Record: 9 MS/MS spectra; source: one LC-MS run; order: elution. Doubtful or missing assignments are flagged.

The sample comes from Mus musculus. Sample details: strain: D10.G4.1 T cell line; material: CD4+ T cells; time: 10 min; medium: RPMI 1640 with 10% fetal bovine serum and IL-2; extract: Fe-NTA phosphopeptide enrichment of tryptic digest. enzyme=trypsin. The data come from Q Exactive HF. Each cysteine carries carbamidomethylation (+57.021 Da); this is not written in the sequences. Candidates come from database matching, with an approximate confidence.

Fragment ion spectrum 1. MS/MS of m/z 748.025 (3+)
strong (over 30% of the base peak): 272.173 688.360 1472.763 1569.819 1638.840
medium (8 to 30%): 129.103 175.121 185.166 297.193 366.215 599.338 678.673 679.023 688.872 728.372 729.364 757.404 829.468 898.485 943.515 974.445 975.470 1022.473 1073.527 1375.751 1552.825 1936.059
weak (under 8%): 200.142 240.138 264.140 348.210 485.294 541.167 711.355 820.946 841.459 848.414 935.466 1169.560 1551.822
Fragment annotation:
175.121 → y1
729.364 → y6-H2O
848.414 → y7
935.466 → y8
974.445 → b10
1022.473 → y9
1073.527 → b11
1169.560 → y10
ID: KGSSETPATDVFSSTEEGEKR
Reliability: 90%
Mods: none; Theoretical neutral mass: 2241.0397 Da; Intensity explained: 14%; Backbone bonds with an ion: 6 of 20; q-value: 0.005; Precursor neutral mass: 2241.053 Da

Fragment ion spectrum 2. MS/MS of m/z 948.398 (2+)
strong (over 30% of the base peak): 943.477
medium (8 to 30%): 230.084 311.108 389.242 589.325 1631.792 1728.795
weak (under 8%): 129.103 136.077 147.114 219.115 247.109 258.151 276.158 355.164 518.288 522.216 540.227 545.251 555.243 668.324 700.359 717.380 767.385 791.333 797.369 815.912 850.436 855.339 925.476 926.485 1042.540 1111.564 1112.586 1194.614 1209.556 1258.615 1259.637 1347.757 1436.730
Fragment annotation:
129.103 → y1-H2O
136.077 → immonium Y
147.114 → y1
247.109 → b2-CH4SO
258.151 → y2-H2O
276.158 → y2
311.108 → b2
355.164 → internal PEQ
389.242 → y3
518.288 → y4
555.243 → internal PEQAE
589.325 → y5
700.359 → y6-NH3
717.380 → y6
855.339 → b7-H3PO4
925.476 → y8-H2O
943.477 → y8
1042.540 → y9
1111.564 → y10-H3PO4
1209.556 → y10
1258.615 → y11-H3PO4
ID: YM(+15.99)TQM(+15.99)S(+79.97)VPEQAELEK
Reliability: 99%
Mods: oxidation on M2, oxidation on M5 and phosphorylation on S6; Theoretical neutral mass: 1894.7730 Da; Intensity explained: 64%; Backbone bonds with an ion: 10 of 14; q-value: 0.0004; Precursor neutral mass: 1894.781 Da

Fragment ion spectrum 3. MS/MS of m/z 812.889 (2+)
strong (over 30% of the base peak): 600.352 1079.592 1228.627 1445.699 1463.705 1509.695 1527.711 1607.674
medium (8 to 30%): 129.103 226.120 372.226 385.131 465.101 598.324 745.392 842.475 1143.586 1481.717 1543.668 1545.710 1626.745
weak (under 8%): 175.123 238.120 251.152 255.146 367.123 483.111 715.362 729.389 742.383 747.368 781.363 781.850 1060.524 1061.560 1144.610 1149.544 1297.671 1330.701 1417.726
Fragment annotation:
129.103 → y1-H2O
372.226 → y3
598.324 → y5
745.392 → y6
1228.627 → y11
ID: KTS(+79.97)PASLDFPEPQK
Reliability: 70%
Close rivals: KT(+79.97)SPASLDFPEPQK - 15%
Too few site-determining ions to place the modification firmly.
Precursor neutral mass: 1623.763 Da

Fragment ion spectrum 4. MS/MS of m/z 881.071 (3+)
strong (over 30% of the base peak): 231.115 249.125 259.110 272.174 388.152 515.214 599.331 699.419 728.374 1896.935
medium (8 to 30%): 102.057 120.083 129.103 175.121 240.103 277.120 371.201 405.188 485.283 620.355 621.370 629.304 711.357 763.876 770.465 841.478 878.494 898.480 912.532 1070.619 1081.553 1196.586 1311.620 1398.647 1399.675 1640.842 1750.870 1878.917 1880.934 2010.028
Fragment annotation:
102.057 → a1
120.083 → immonium F
175.121 → y1
249.125 → a2
259.110 → b2-H2O
272.174 → y2
277.120 → b2
388.152 → b3-H2O
485.283 → y4
599.331 → y5
629.304 → b5-H2O
728.374 → y6
763.876 → y14-H3PO4++
898.480 → y8
1081.553 → y10-H3PO4
1398.647 → y13-H3PO4
1896.935 → y17-H3PO4
ID: EFEQIEQLKSDDS(+79.97)NGIENNVPR
Reliability: 98%
Mods: phosphorylation on S13; Theoretical neutral mass: 2640.1705 Da; Intensity explained: 54%; Backbone bonds with an ion: 7 of 21; Precursor neutral mass: 2640.191 Da

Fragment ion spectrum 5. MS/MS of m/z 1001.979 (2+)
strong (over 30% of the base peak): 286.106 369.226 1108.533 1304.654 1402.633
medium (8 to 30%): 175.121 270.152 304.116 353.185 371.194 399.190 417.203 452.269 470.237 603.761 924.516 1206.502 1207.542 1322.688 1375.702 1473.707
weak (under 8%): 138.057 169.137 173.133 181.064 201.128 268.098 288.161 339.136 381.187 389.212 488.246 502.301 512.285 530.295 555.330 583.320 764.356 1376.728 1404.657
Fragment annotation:
175.121 → y1
286.106 → b3-H2O
304.116 → b3
369.226 → y3
399.190 → b4-H2O
417.203 → b4
452.269 → y4-H3PO4
530.295 → b5
583.320 → b6-H2O
603.761 → y10++
1108.533 → y10-H3PO4
1206.502 → y10
1304.654 → y12-H3PO4
1375.702 → y13-H3PO4
1402.633 → y12
ID: ESSIIAPVPTEDVDT(+79.97)PPR
Reliability: 85%
Mods: phosphorylation on T15; Theoretical neutral mass: 2001.9296 Da; Intensity explained: 69%; Backbone bonds with an ion: 7 of 17; Precursor neutral mass: 2001.943 Da

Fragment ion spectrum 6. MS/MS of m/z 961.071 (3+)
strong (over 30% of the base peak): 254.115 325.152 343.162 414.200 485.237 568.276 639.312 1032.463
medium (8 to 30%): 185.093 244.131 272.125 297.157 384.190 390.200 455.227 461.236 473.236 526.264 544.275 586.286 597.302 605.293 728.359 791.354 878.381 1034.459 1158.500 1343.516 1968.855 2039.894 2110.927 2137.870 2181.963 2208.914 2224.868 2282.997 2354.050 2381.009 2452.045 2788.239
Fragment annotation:
244.131 → internal AAT
390.200 → y4
461.236 → y5
526.264 → b7-H2O
544.275 → b7
597.302 → b8-H2O
605.293 → y7
791.354 → y9
878.381 → y10
1032.463 → y12
1158.500 → y14-H3PO4
1343.516 → y15
ID: AASAAATAAAS(+79.97)AATAASAASGS(+79.97)PGSGEGSAGGEK
Reliability: 50%
Close rivals: AASAAATAAASAATAAS(+79.97)AASGS(+79.97)PGSGEGSAGGEK - 15%; AASAAATAAASAAT(+79.97)AASAASGS(+79.97)PGSGEGSAGGEK - 10%
Too few site-determining ions to place the modification firmly.
Precursor neutral mass: 2880.191 Da

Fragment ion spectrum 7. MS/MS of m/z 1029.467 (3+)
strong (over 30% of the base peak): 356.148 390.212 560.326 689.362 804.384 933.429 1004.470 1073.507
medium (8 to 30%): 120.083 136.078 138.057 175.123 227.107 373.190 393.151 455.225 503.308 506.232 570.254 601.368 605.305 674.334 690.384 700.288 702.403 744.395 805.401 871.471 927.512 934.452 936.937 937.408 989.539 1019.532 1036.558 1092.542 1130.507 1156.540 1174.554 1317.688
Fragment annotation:
136.078 → immonium Y
356.148 → internal PEE
390.212 → y3
689.362 → y6
804.384 → y7
933.429 → y8
1004.470 → y9
ID: VLDNYLTSPLPEEVDETS(+79.97)AEDEGISQR
Reliability: 80%
Close rivals: VLDNYLTSPLPEEVDET(+79.97)SAEDEGISQR - 5%
Too few site-determining ions to place the modification firmly.
Precursor neutral mass: 3085.379 Da

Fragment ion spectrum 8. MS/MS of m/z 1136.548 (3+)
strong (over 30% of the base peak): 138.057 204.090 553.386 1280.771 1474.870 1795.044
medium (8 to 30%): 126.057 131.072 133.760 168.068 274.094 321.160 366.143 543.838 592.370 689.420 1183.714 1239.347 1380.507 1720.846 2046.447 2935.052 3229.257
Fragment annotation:
543.838 → y10++
553.386 → y5
592.370 → y11++
689.420 → y13++
1183.714 → y11
1280.771 → y12
1474.870 → y14
1795.044 → y18-H3PO4
ID: YSVHS(+79.97)IDTAATSTTPPGS(+79.97)PPPPPPLPEPPVLK
Reliability: 10%
Close rivals: YS(+79.97)VHSIDTAATSTTPPGS(+79.97)PPPPPPLPEPPVLK - 10%; YSVHSIDTAATS(+79.97)TTPPGS(+79.97)PPPPPPLPEPPVLK - 10%; YSVHSIDTAATSTT(+79.97)PPGS(+79.97)PPPPPPLPEPPVLK - 5%
Too few site-determining ions to place the modification firmly.
Precursor neutral mass: 3406.622 Da

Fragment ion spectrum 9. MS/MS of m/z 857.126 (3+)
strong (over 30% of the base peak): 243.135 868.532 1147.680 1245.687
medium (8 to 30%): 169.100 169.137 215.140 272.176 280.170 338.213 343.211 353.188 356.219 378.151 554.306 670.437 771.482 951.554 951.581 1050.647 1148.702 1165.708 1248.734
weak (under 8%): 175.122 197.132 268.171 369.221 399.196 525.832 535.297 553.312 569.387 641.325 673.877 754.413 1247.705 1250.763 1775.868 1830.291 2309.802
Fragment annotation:
169.100 → internal PA
169.137 → internal PV-CO
175.122 → y1
197.132 → internal PV
215.140 → a2
243.135 → b2
268.171 → internal PAV
272.176 → y2
338.213 → b3-H2O
343.211 → y3
353.188 → internal PSPA
356.219 → b3
525.832 → y10-H3PO4++
569.387 → y5
670.437 → y6
673.877 → y12++
754.413 → b7-H2O
771.482 → y7
868.532 → y8
951.554 → y9-H3PO4
1050.647 → y10-H3PO4
1147.680 → y11-H3PO4
1245.687 → y11
1248.734 → y12-H3PO4
ID: ELILSSEPSPAVTPVT(+79.97)PTTLIAPR
Reliability: 99%
Mods: phosphorylation on T16; Theoretical neutral mass: 2568.3452 Da; Intensity explained: 75%; Backbone bonds with an ion: 11 of 23; Precursor neutral mass: 2568.356 Da